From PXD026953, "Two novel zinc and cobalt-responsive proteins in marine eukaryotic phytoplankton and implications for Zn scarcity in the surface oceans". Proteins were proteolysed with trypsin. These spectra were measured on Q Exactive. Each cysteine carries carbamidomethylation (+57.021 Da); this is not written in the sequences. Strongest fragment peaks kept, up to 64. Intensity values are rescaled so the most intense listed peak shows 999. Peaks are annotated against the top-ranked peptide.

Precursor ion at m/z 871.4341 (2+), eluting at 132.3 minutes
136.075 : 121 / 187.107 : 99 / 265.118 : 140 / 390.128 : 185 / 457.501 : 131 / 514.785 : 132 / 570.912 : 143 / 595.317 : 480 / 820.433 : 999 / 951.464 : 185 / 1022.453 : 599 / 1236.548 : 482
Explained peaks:
595.32,y_5
820.43,y_7
951.46,y_8
187.11,b_2
Candidate: SVTNFELMPQPPPER
Chance of being right: 90%
Modifications: none
Monoisotopic mass: 1740.8505 Da
Backbone bonds with an ion: 4 of 14
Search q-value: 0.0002
Protein match: Glutamate synthase (gltD, B8C4A8)
Location: 272-286